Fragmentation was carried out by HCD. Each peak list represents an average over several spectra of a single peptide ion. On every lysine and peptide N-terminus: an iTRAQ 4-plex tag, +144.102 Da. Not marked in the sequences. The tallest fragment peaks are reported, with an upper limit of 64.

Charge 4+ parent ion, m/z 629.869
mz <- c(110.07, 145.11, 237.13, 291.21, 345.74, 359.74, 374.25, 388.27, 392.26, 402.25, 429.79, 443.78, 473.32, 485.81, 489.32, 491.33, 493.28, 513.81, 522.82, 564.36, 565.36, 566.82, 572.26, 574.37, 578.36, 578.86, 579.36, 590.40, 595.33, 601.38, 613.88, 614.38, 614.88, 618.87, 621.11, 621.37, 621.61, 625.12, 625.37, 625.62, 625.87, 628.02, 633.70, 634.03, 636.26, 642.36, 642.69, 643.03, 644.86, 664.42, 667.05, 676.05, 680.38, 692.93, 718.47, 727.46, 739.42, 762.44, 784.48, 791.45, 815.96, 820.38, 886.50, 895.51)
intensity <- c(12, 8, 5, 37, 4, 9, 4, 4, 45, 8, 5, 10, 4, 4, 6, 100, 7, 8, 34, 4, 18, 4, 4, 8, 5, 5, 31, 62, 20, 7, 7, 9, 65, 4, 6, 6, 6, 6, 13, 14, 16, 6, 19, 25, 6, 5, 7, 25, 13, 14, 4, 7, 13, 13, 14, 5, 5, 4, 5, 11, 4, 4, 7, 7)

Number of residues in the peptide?
A total of 21 residues.

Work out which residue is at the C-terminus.
Lysine, symbol K.

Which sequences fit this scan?
STIKPATGIAVGFNSGHVVTK (confidence 0.99)

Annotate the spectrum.
| m/z | ion |
|---|---|
| 110.07 | Imm-H |
| 145.11 | tag ion |
| 237.13 | int. HV |
| 291.21 | y1 |
| 359.74 | b4++ |
| 374.25 | y2-H2O |
| 392.26 | y2 |
| 443.78 | b6++ |
| 473.32 | y3-H2O |
| 491.33 | y3 |
| 493.28 | y8++ |
| 513.81 | b8-H2O++ |
| 522.82 | b8++ |
| 566.82 | y9++ |
| 579.36 | b9++ |
| 590.40 | y4 |
| 595.33 | y10++ |
| 614.88 | b10++ |
| 625.37 | prec-H2O++++ |
| 625.62 | prec-NH3++++ |
| 625.87 | prec-NH3++++ M+1 |
| 643.03 | b17+++ |
| 644.86 | y11++ |
| 664.42 | b11++ |
| 676.05 | b18+++ |
| 680.38 | y12++ |
| 692.93 | b12++ |
| 718.47 | b4 |
| 727.46 | y5 |
| 762.44 | y20+++ |
| 784.48 | y6 |
| 815.96 | y15++ |
| 886.50 | b16-H2O++ |
| 895.51 | b16++ |